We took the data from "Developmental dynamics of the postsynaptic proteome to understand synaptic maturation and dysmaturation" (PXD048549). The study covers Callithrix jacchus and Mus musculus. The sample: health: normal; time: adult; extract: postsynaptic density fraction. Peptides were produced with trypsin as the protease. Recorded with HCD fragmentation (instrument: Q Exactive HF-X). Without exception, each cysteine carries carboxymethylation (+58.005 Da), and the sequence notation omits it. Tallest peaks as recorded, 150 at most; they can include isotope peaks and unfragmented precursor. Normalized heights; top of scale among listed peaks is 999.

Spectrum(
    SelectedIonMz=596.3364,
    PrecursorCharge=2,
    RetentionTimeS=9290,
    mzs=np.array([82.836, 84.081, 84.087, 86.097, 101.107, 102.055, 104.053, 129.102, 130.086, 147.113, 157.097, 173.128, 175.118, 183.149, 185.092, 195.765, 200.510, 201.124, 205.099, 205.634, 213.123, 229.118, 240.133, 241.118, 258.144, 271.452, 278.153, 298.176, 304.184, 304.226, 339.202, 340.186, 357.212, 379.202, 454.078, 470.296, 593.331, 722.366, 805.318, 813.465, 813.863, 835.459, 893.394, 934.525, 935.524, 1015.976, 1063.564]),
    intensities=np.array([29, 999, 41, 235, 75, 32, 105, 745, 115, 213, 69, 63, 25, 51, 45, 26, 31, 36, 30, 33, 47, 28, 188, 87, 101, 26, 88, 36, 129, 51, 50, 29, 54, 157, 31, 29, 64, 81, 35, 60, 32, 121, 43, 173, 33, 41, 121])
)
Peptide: KEVLETITMK
P(correct): 0.99
PTMs: none
Molecular formula: C52H94N12O17S
Cleavages seen: 8 of 9
Measured neutral mass: 1190.658 Da
Order not fixed by the main ion series: T6-I7
Annotation:
| m/z | ion |
|---|---|
| 84.081 | imm. K-NH3 |
| 86.097 | imm. L/I |
| 101.107 | a1 |
| 102.055 | imm. E |
| 104.053 | imm. M |
| 129.102 | y1-H2O |
| 130.086 | y1-NH3 |
| 147.113 | y1 |
| 201.124 | EV-CO internal |
| 229.118 | EV internal |
| 240.133 | b2-H2O |
| 241.118 | b2-NH3 |
| 258.144 | b2 |
| 278.153 | y2 |
| 339.202 | b3-H2O |
| 340.186 | b3-NH3 |
| 357.212 | b3 |
| 379.202 | y3 |
| 470.296 | b4 |
| 593.331 | y5 |
| 722.366 | y6 |
| 813.465 | b7 |
| 835.459 | y7 |
| 934.525 | y8 |
| 935.524 | y8 M+1 |
| 1063.564 | y9 |